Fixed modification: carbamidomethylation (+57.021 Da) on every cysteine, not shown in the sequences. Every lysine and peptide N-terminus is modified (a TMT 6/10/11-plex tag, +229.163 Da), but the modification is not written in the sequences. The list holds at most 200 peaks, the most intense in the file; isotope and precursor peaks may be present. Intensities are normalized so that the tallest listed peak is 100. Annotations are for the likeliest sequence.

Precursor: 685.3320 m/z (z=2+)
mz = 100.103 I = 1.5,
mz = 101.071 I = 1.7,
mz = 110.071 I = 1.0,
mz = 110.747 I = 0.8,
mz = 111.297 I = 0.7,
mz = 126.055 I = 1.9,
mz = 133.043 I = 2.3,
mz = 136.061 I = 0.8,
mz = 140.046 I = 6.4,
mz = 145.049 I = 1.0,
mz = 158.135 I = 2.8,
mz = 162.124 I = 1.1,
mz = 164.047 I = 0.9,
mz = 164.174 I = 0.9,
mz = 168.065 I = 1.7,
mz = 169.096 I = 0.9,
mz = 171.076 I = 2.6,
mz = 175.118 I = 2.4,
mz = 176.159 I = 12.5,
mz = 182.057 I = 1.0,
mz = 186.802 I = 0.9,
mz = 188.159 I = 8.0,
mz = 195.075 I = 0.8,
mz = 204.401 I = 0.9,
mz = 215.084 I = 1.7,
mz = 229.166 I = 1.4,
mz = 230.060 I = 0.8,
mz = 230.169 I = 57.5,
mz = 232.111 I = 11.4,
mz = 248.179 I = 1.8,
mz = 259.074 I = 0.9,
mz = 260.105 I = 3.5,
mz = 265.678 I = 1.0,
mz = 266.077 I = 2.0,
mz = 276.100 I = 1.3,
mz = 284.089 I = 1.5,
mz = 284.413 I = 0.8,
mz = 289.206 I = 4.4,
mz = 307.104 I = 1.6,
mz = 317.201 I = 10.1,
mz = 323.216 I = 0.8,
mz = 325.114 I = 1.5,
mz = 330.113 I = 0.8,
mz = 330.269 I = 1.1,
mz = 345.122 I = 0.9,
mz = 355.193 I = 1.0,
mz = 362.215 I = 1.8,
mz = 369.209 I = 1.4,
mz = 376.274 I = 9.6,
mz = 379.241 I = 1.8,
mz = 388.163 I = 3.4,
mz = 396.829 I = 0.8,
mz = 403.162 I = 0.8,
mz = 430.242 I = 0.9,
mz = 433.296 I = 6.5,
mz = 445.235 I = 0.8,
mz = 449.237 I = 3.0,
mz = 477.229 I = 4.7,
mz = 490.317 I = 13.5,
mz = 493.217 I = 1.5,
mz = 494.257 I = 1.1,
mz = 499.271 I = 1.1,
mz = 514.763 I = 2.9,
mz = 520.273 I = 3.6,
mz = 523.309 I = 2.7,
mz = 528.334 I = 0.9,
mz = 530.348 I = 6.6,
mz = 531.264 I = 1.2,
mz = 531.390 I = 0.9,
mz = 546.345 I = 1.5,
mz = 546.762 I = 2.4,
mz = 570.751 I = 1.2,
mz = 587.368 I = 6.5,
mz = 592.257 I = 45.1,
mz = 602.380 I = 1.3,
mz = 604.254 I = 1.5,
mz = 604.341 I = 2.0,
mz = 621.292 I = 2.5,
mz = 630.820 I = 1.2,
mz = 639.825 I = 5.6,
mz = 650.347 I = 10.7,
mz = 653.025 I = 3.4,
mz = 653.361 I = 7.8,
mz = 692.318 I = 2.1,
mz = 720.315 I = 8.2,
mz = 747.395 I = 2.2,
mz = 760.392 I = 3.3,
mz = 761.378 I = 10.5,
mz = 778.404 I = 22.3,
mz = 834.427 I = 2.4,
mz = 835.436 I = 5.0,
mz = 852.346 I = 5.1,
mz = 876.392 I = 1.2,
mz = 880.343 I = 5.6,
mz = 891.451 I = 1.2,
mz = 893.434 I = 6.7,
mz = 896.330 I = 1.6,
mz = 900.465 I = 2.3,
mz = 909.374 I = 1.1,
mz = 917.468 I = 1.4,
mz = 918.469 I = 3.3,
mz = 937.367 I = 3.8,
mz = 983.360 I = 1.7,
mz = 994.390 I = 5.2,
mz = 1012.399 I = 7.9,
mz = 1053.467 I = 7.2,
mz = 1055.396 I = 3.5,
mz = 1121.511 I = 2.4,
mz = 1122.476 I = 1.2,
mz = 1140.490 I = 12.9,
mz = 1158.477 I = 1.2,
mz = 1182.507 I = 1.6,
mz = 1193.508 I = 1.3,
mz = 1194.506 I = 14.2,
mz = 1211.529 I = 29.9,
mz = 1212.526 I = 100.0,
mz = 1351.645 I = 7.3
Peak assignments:
- y1 +K, 376.274
- y2 +G, 433.296
- y3 +G, 490.317
- y4 +C, 650.347
- y5 +Q, 778.404
- y6 +D, 893.434
- y7 +C, 1053.467
- b1 +S, 317.201
- b2 +C, 477.229
- b3 +D, 592.257
- b4 +Q, 720.315
- b5 +C, 880.343
- b6 +G, 937.367
- b7 +G, 994.390
- y5-NH3, 761.378
- a1, 289.206
- a2, 449.237
- a4, 692.318
- a5, 852.346
- a6, 909.374
- Imm-Q, 101.071
- Imm-C(cam), 133.043
- intact tag, 230.169
Potential peptides:
#1 SCDQCGGK (confidence 0.99)
Modifications: only the fixed ones; Chemical formula: C48[13C]8H94N14[15N]2O19S2; Error: -2.7 ppm; Cleavages seen: 7 of 7; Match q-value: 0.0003; Source protein: tRNA (guanine(26)-N(2))-dimethyltransferase (NEMVEDRAFT_v1g238527, A7RIG7); Species: Nematostella vectensis; Neutral mass: 1368.649 Da; Residues whose order the peaks leave open: none

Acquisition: The sample was obtained from Nematostella vectensis. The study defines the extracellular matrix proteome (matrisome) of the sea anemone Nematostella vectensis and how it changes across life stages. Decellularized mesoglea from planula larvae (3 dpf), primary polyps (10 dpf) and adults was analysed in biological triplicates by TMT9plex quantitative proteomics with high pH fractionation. Conditions of this sample: material: decellularized mesoglea (extracellular matrix). The digest was prepared with trypsin. Acquisition was done on Q Exactive.